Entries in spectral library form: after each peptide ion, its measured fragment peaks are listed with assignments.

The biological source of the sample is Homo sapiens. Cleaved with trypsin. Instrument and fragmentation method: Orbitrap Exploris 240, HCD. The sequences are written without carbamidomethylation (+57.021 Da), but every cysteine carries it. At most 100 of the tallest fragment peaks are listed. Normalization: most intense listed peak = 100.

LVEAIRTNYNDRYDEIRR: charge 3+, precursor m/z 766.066
2359.379  2%
1290.636  5%
1289.650  7% [b11]
1070.542  2%
1061.545  13% [b17^2]
1053.029  7% [b17-17^2]
1052.529  5% [b17-18^2]
1044.525  2%
1040.527  14%
1034.501  3%
1032.532  4%
1031.527  3%
1025.984  3%
1004.990  3%
991.990  2%
983.484  3% [b16^2]
969.964  2%
969.486  2% [y15-17^2]
927.454  7% [b15^2 isotope]
926.947  5% [b15^2]
913.457  2%
862.424  15% [b14^2]
853.916  2% [b14-17^2]
847.402  2%
833.422  2% [y6-18]
813.414  2%
807.883  2% [y12^2]
799.380  2% [y12-17^2]
791.400  2%
760.393  100% [precursor-17^3]
760.063  50% [precursor-18^3]
756.863  2%
754.389  21%
754.058  8%
752.055  5%
751.386  3%
749.380  2%
748.716  4%
748.385  3%
746.193  2%
746.163  1%
746.055  29%
745.721  2%
745.401  3%
740.714  8%
740.050  8%
737.388  2%
734.388  2%
732.383  2%
723.380  3% [b12^2]
714.031  21%
708.365  7%
708.023  2%
690.012  2%
688.369  2% [y5]
686.970  4%
684.001  2%
652.666  4%
651.201  2%
646.994  3%
646.670  2%
632.651  1%
573.346  6% [y4]
555.333  2% [y4-18]
504.274  8% [y7^2]
496.260  2%
495.765  4% [y7-17^2]
495.272  4% [y7-18^2]
444.303  3% [y3]
426.218  2% [y6^2]
413.239  2% [b4]
395.657  1%
384.271  2%
342.204  2% [b3]
288.204  2%
287.176  1% [y4^2]
261.623  1%
213.160  5% [b2]
200.450  1%
185.165  12% [a2]
176.908  1%
175.119  49% [y1]
175.104  3%
158.092  3% [y1-17]
157.109  5% [y1-18]
135.946  1%
129.102  2%
127.476  1%
120.080  1%
115.087  2%
112.087  3% [Imm-R-17]
110.072  1%
107.424  1%
Assignment confidence: 0.99

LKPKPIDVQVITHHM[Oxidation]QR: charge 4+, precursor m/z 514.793
1165.580  1% [y9]
1101.582  1%
1037.531  2% [y8]
973.525  1% [y8-64]
938.459  2% [y7]
912.416  1%
911.427  3%
901.439  32%
884.426  2%
883.427  2%
874.461  2% [y7-64]
825.376  3% [y6]
814.407  13%
795.914  12% [y13^2 isotope]
795.412  11% [y13^2]
786.901  1% [y13-17^2]
778.433  1%
763.414  7% [y13-64^2]
761.376  4% [y6-64]
746.887  1% [y12^2]
724.331  2% [y5]
701.323  9%
690.343  3% [y11^2]
660.326  2%
658.346  1% [y11-64^2]
652.361  2%
633.332  2% [y10^2 isotope]
632.833  1% [y10^2]
587.290  5%
586.297  13%
583.300  1% [y9^2]
574.787  2% [y9-17^2]
574.298  1% [y9-18^2]
573.311  1% [y14^3]
553.294  2%
551.314  2%
542.786  1%
530.611  3% [y13^3]
523.272  2% [y4-64]
519.267  2% [y8^2]
506.760  8%
506.265  4%
487.266  2% [y8-64^2]
469.734  1% [y7^2]
450.213  1% [y3]
444.246  2%
439.229  3%
425.240  2%
413.192  2% [y6^2]
386.214  2% [y3-64]
362.669  1% [y5^2]
343.160  1%
326.170  5%
276.168  1%
242.186  2% [b2]
228.134  1%
226.154  8%
216.134  2%
211.143  2%
199.107  3%
198.123  2%
197.165  1%
183.149  5%
175.119  5% [y1]
171.112  1%
129.102  100%
120.081  1%
110.071  3% [Imm-H]
101.107  2% [Imm-K]
Assignment confidence: 0.99

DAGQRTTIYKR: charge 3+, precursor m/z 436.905
1085.638  4%
948.523  7%
781.455  4% [y6]
773.406  5%
761.378  6%
730.350  4% [b7]
716.404  8%
688.295  4%
658.367  5%
634.321  5%
631.354  6%
629.370  3%
615.308  3%
605.312  4%
602.336  10%
597.839  11%
597.341  7% [y10^2]
579.358  10% [y4]
561.822  100% [y9^2]
553.311  16% [y9-17^2]
547.280  3%
545.299  9%
544.295  7%
540.309  4%
533.312  6% [y8^2]
530.790  4%
488.080  3%
469.280  6% [y7^2]
466.277  29% [y3]
440.930  4%
432.214  4%
428.734  5%
400.266  5%
398.901  5% [y10^3 isotope]
398.564  4% [y10^3]
392.887  5%
389.244  3%
373.260  4%
371.584  4%
355.200  4%
338.995  5%
327.799  5%
323.679  5%
308.090  4%
303.214  9% [y2]
301.683  3%
272.171  32%
260.195  5%
251.067  10%
242.187  9%
239.114  6%
233.641  4% [y3^2]
232.139  4%
229.119  4%
201.123  4%
195.088  7%
187.071  21% [b2]
185.128  6%
185.092  4%
183.113  5%
175.119  56% [y1]
175.104  4%
173.129  4%
169.096  5%
168.138  14%
162.714  5%
159.076  73% [a2]
158.092  6% [y1-17]
157.134  4%
149.024  6%
147.112  16%
143.891  3%
143.081  4%
141.102  4%
141.066  12%
136.076  16% [Imm-Y]
131.082  7%
130.086  14%
129.102  65%
129.066  3% [internal AG]
127.299  3%
122.839  3%
120.081  9%
115.109  3%
115.087  5%
112.087  5% [Imm-R-17]
110.072  21%
102.055  8%
101.071  8% [Imm-Q]
Assignment confidence: 0.99

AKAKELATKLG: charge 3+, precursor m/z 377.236
742.446  2%
731.429  3% [y7]
724.425  1%
713.425  1% [y7-18]
656.389  2%
652.341  1%
638.390  2%
602.385  3% [y6]
590.365  3%
570.362  1%
543.312  1%
529.833  1% [y10^2]
528.313  1% [b5]
527.353  1%
519.334  2%
513.303  2%
510.302  3% [b5-18]
509.347  1%
492.317  1%
489.303  7% [y5]
471.291  1% [b9^2]
465.783  3% [y9^2]
457.279  2% [internal KAKE]
442.267  2% [internal AKEL]
430.266  2% [y8^2]
418.264  5% [y4]
414.270  9% [internal LATK]
396.261  4%
347.879  2%
343.233  3% [internal TKL]
342.725  1%
329.181  3% [internal AKE]
325.223  1% [internal TKL-18]
323.027  1%
321.203  1% [b6^2]
317.219  3% [y3]
311.172  2% [internal AKE-18]
307.204  4%
301.187  3% [internal ATK]
298.692  2%
286.140  1%
283.177  1% [internal ATK-18]
271.176  1% [b3]
270.181  1%
263.173  2%
255.654  1% [b5-18^2]
244.165  5%
240.133  2%
235.107  1%
230.149  9%
228.134  2%
226.155  1%
215.139  1%
212.139  2%
207.113  4%
200.139  11% [b2]
197.165  1%
197.128  1%
195.113  1%
189.123  4% [y2]
185.128  2%
183.112  3% [b2-17]
157.133  1%
155.118  3%
147.113  1%
136.076  12%
129.102  100%
120.081  1%
102.055  2% [Imm-E]
101.108  1% [Imm-K]
Assignment confidence: 0.99

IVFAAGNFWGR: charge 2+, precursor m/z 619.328
1125.570  6%
1124.573  3% [y10]
1025.495  89% [y9]
1008.477  5% [y9-17]
879.298  3%
878.425  57% [y8]
878.261  4%
807.388  75% [y7]
759.440  13%
736.351  56% [y6]
719.320  5% [y6-17]
679.332  10% [y5]
650.861  3%
606.353  12%
605.855  12%
591.348  3%
565.291  11% [y4]
511.149  3%
509.277  3%
478.265  18%
444.187  3%
441.265  5%
431.266  3% [b4]
418.219  10% [y3]
401.190  3% [y3-17]
389.218  5% [internal VFAA]
380.225  4%
376.154  5%
364.151  10%
360.228  15% [b3]
332.161  3%
321.130  11%
319.140  3% [internal GNF]
318.181  9% [internal VFA]
315.207  6%
295.143  4%
292.687  2%
290.150  9% [internal FAA]
267.147  3%
262.877  2%
261.123  3%
247.144  7% [internal VF]
243.108  3% [internal AGN]
240.155  3%
235.107  20%
233.130  3%
232.141  7% [y2]
219.149  4% [internal VF-28]
219.113  24% [internal FA]
217.134  6%
215.138  3%
213.160  54% [b2]
207.112  28%
201.123  3%
197.129  3%
191.118  20% [internal FA-28]
185.165  100% [a2]
175.119  9% [y1]
169.134  2%
169.097  3%
162.708  4%
159.091  4% [Imm-W]
158.092  4% [y1-17]
152.584  2%
147.113  5%
143.081  3% [internal AA]
136.076  8%
130.086  4%
129.102  8%
127.923  3%
120.081  83% [Imm-F]
111.401  2%
110.071  3%
103.039  6%
102.448  2%
102.056  3%
101.071  3%
101.060  3%
Assignment confidence: 0.99

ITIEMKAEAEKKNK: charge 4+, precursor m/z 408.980
1559.297  4%
1387.722  5%
1190.565  4%
1121.195  5%
917.509  15% [y8]
846.451  6%
796.340  10%
717.395  6%
704.369  5%
684.360  7%
657.437  6%
656.369  9%
653.342  14% [y11^2]
648.338  5%
644.340  23% [y11-18^2]
616.338  16%
590.294  15%
589.314  7%
588.820  9% [y10^2]
576.308  11%
571.284  35%
550.759  13%
544.357  28%
529.308  12%
523.302  9% [y9^2]
517.342  4% [y4]
507.785  6%
472.216  23%
459.262  5% [y8^2]
458.251  5% [b12^3]
444.221  5%
442.211  4%
432.257  7%
429.895  5%
421.218  7%
416.260  21%
404.235  6%
393.212  4%
392.189  6%
389.914  3%
389.248  10% [y3]
371.242  4% [y3-18]
359.213  4% [y6^2]
359.168  4%
344.179  6% [internal TIE]
343.173  4%
329.222  5%
319.172  5%
311.026  6%
299.669  7%
290.170  4%
289.044  4%
288.202  4%
278.022  8%
272.682  5%
272.148  5%
270.145  6%
267.145  3%
265.158  13%
261.156  9% [y2]
260.145  3%
248.162  4%
243.133  4%
239.972  4%
239.162  3%
228.133  5%
226.117  4%
221.959  6%
215.139  21% [b2]
201.123  11%
201.087  4%
200.139  26%
197.128  6% [b2-18]
187.144  83% [a2]
185.164  7%
183.113  14%
175.119  17%
173.128  11%
169.133  8%
169.060  8%
167.034  5%
162.770  4%
155.118  4%
154.085  3%
149.024  22%
147.112  11% [y1]
143.118  7%
142.123  10%
141.066  4%
136.076  6%
130.159  64%
130.086  12% [y1-17]
129.112  6%
129.102  100% [y1-18]
128.107  3%
120.081  13%
110.072  6%
104.053  6% [Imm-M]
102.055  7% [Imm-E]
101.071  9%
Assignment confidence: 0.99